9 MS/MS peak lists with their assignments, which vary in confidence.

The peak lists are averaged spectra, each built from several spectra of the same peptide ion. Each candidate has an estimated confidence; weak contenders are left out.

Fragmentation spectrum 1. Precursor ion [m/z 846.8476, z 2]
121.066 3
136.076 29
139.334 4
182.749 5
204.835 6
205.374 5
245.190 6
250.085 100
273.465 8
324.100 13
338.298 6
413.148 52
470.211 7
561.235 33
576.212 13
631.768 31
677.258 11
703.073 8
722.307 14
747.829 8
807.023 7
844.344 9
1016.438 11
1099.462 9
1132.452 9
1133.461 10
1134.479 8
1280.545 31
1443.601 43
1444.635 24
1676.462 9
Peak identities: 250.085 is y2, 413.148 is y3, 576.212 is y4, 677.258 is y5, 1132.452 is y10, 561.235 is b5, 844.344 is b8, 1016.438 is b10, 1280.545 is b12, 1443.601 is b13, 1099.462 is b11-H2O, 324.100 is internal YC[Carbamidomethyl], 136.076 is imm(Y), 1133.461 is y10 13C, 1134.479 is y10 13C2
Match: VTNMDPADTATYYC[Carbamidomethyl]A
Certainty: 90%
Next best: none close
Mods: carbamidomethylation on C14
Intensity explained: 72%

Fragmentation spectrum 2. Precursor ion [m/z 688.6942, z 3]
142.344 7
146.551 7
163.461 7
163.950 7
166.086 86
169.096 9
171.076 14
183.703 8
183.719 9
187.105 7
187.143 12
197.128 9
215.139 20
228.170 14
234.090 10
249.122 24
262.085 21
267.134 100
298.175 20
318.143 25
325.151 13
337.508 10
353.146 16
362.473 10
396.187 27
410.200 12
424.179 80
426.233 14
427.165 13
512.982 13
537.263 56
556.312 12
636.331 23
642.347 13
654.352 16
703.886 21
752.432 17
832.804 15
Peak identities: 166.086 is y1, 267.134 is y2, 427.165 is y3, 654.352 is b7, 249.122 is y2-H2O, 353.146 is b4-H2O, 424.179 is b5-H2O, 537.263 is b6-H2O, 636.331 is b7-H2O, 703.886 is b14-NH3++, 169.096 is internal PA, 187.143 is internal TL-CO, 197.128 is internal TL-H2O, 215.139 is internal TL, 228.170 is internal VK, 234.090 is internal TC[Carbamidomethyl]-CO, 262.085 is internal TC[Carbamidomethyl], 642.347 is internal PTQTLT
Match: ESGPALVKPTQTLTLTC[Carbamidomethyl]TF
Certainty: 60%
Next best: none close

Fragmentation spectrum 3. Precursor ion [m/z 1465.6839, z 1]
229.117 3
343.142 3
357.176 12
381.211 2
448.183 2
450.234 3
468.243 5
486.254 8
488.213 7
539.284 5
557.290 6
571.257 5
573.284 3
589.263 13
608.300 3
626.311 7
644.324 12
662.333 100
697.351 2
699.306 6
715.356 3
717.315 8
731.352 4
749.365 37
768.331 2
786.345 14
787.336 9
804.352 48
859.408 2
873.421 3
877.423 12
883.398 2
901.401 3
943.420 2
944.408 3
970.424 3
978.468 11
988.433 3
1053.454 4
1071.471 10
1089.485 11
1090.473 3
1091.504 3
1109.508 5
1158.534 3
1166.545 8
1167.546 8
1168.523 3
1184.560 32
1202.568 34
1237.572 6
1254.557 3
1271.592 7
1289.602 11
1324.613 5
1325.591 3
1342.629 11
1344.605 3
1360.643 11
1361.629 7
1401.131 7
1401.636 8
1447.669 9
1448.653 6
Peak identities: 662.333 is y7, 749.365 is y8, 877.423 is y9, 978.468 is y10, 1109.508 is y11, 1237.572 is y12, 229.117 is b2, 357.176 is b3, 488.213 is b4, 589.263 is b5, 717.315 is b6, 804.352 is b7, 901.401 is b8, 988.433 is b9, 1089.485 is b10, 1202.568 is b11, 1289.602 is b12, 1360.643 is b13, 644.324 is y7-H2O, 731.352 is y8-H2O, 859.408 is y9-H2O, 1091.504 is y11-H2O, 786.345 is b7-H2O, 883.398 is b8-H2O, 970.424 is b9-H2O, 1071.471 is b10-H2O, 1184.560 is b11-H2O, 1271.592 is b12-H2O, 1342.629 is b13-H2O, 873.421 is a8, 1447.669 is p-H2O, 1448.653 is p-NH3, 448.183 is internal MTQS, 486.254 is internal PSTLS, 557.290 is internal PSTLSA, 787.336 is b7-H2O 13C, 1090.473 is b10 13C, 1361.629 is b13 13C
Match: DIQMTQSPSTLSAS
Certainty: 99%
Next best: none close
Mods: none
Intensity explained: 82%

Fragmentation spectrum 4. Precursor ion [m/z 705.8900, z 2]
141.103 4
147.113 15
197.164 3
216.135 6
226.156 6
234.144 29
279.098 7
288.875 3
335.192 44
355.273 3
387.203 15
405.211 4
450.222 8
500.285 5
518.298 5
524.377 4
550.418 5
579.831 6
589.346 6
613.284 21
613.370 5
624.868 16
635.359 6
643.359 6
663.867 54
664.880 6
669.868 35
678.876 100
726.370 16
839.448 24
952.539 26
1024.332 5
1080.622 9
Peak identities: 147.113 is y1, 234.144 is y2, 335.192 is y3, 450.222 is y4, 613.284 is y5, 726.370 is y6, 839.448 is y7, 952.539 is y8, 216.135 is y2-H2O, 141.103 is a2
Match: APK[Hex]LLIYDTSK
Certainty: 99%
Next best: none close
Mods: a hexose on K3
Intensity explained: 38%

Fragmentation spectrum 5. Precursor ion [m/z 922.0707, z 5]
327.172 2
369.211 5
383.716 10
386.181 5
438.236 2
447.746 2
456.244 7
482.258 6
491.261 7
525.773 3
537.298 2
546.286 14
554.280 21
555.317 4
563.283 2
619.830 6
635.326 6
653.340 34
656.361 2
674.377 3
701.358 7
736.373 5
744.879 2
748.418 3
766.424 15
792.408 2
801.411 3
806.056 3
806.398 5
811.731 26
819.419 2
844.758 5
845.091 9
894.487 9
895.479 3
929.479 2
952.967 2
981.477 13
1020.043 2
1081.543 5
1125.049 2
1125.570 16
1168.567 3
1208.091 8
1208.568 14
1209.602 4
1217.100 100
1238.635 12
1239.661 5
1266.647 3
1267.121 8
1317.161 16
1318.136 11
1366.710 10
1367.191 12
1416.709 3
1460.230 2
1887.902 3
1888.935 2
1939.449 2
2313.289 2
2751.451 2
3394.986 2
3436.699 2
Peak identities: 546.286 is y5, 674.377 is y6, 952.967 is y16++, 1081.543 is y19++, 1125.049 is y20++, 1168.567 is y21++, 1217.100 is y22++, 811.731 is y22+++, 844.758 is y23+++, 1317.161 is y24++, 1366.710 is y25++, 386.181 is b3, 554.280 is b5, 653.340 is b6, 327.172 is b6++, 766.424 is b7, 383.716 is b7++, 894.487 is b8, 447.746 is b8++, 491.261 is b9++, 1125.570 is b11, 563.283 is b11++, 1238.635 is b12, 619.830 is b12++, 701.358 is b13++, 744.879 is b14++, 801.411 is b15++, 1266.647 is b25++, 656.361 is y6-H2O, 1887.902 is y16-NH3, 1208.091 is y22-H2O++, 1208.568 is y22-NH3++, 635.326 is b6-H2O, 748.418 is b7-H2O, 482.258 is b9-H2O++, 525.773 is b10-H2O++, 736.373 is b14-NH3++, 792.408 is b15-H2O++, 929.479 is b18-NH3++, 845.091 is y23+++ 13C, 895.479 is b8 13C, 1367.191 is y25++ 13C, 1888.935 is y16-NH3 13C
Match: HTFPAVLQSSGLYSLSSVVTVPSSSLGTQTYIC[Carbamidomethyl]NVNHKPSNTK
Certainty: 99%
Next best: none close
Mods: carbamidomethylation on C33
Intensity explained: 83%

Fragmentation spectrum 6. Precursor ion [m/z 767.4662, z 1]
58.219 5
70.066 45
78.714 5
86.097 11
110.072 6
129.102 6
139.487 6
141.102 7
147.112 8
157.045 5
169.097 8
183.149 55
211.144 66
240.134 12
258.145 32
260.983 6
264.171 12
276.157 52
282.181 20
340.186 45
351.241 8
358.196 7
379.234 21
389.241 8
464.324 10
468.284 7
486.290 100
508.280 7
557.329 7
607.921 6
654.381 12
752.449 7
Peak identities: 147.112 is y1, 276.157 is y2, 389.241 is y3, 486.290 is y4, 557.329 is y5, 654.381 is y6, 211.144 is b2, 282.181 is b3, 379.234 is b4, 129.102 is y1-H2O, 258.145 is y2-H2O, 468.284 is y4-H2O, 183.149 is a2, 351.241 is a4, 141.102 is internal PA-CO, 169.097 is internal PA, 340.186 is internal PIE, 508.280 is internal PAPIE, 70.066 is imm(P), 86.097 is imm(L/I)
Match: LPAPIEK
Certainty: 99%
Next best: none close
Mods: none
Intensity explained: 86%

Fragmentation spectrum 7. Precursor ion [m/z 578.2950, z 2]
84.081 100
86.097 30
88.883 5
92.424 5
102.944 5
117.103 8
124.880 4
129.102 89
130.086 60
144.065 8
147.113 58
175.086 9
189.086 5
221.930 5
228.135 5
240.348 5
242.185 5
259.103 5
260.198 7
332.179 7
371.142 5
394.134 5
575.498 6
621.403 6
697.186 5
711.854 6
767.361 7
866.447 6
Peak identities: 147.113 is y1, 129.102 is y1-H2O, 130.086 is y1-NH3, 84.081 is imm(K-NH3)
Match: EYKC[Carbamidomethyl]KVSNK
Certainty: 60%
Next best: none close

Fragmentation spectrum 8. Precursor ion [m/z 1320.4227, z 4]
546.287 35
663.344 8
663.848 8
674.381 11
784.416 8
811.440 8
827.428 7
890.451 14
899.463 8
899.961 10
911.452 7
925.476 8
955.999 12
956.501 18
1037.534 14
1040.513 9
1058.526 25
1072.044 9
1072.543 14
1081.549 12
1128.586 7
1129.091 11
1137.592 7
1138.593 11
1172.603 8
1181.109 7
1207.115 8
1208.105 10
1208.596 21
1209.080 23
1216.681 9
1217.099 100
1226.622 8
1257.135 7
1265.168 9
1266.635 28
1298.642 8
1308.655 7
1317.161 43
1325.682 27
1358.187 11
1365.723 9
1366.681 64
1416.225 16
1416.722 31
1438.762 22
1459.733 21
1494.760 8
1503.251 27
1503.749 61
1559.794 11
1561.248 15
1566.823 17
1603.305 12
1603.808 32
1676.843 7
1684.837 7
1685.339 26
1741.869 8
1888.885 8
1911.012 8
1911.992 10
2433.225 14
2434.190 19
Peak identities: 546.287 is y5, 674.381 is y6, 811.440 is y7, 925.476 is y8, 1138.593 is y10, 1298.642 is y11, 1081.549 is y19++, 1217.099 is y22++, 1266.635 is y23++, 1317.161 is y24++, 1366.681 is y25++, 1416.225 is y26++, 1459.733 is y27++, 1503.251 is y28++, 1559.794 is y29++, 1603.305 is y30++, 1684.837 is y31++, 911.452 is b10, 1058.526 is b11, 1226.622 is b13, 1325.682 is b14, 663.344 is b14++, 1438.762 is b15, 1566.823 is b16, 827.428 is b17++, 899.463 is b19++, 1911.012 is b20, 955.999 is b20++, 1037.534 is b21++, 1137.592 is b23++, 1181.109 is b24++, 1308.655 is y24-NH3++, 1358.187 is y25-NH3++, 1040.513 is b11-H2O, 1208.596 is b13-H2O, 890.451 is b19-H2O++, 1072.044 is b22-H2O++, 1072.543 is b22-NH3++, 1128.586 is b23-H2O++, 1129.091 is b23-NH3++, 1172.603 is b24-NH3++, 1265.168 is b26-H2O++, 663.848 is b14++ 13C, 899.961 is b19++ 13C, 956.501 is b20++ 13C, 1416.722 is y26++ 13C, 1503.749 is y28++ 13C, 1603.808 is y30++ 13C, 1685.339 is y31++ 13C, 1911.992 is b20 13C
Match: SGALTSGVHTFPAVLQSSGLYSLSSVVTVPSSSLGTQTYIC[Carbamidomethyl]NVNHKPSNTK
Certainty: 99%
Next best: none close
Mods: carbamidomethylation on C41
Intensity explained: 86%

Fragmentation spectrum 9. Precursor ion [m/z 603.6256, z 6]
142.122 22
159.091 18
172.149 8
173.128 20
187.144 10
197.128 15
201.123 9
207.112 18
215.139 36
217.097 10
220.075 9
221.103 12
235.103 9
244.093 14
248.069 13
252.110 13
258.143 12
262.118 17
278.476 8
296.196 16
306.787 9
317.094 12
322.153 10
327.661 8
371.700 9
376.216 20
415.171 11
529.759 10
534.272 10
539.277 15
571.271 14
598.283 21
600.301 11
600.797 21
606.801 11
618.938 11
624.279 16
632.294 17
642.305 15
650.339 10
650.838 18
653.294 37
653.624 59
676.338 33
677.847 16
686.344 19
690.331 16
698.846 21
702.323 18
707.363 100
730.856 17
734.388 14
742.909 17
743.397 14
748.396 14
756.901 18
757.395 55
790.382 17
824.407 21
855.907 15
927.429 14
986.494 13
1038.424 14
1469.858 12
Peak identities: 376.216 is y3, 539.277 is y4, 676.338 is y5, 790.382 is y6, 927.429 is y7, 855.907 is y14++, 624.279 is y15+++, 653.294 is y16+++, 702.323 is y17+++, 215.139 is b2, 650.339 is b11++, 707.363 is b12++, 756.901 is b13++, 258.143 is y2-NH3, 197.128 is b2-H2O, 296.196 is b3-H2O, 698.846 is b12-NH3++, 748.396 is b13-NH3++, 187.144 is a2, 600.797 is p-NH3^6, 173.128 is internal TV-CO, 201.123 is internal TV, 207.112 is internal FS-CO, 217.097 is internal FS-H2O, 220.075 is internal SC[Carbamidomethyl]-CO, 235.103 is internal FS, 248.069 is internal SC[Carbamidomethyl], 252.110 is internal HN, 415.171 is internal NHY, 159.091 is imm(W), 653.624 is y16+++ 13C
Match: LTVDKSRWQQGNVFSC[Carbamidomethyl]SVM[Oxidation]HEALHNHYTQK
Certainty: 75%
Next best: LTVDKSRWQQGNVFSC[Carbamidomethyl]SVMH[Oxidation]EALHNHYTQK 15%
Too few site-determining ions to place the modification firmly.

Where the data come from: These are HCD spectra.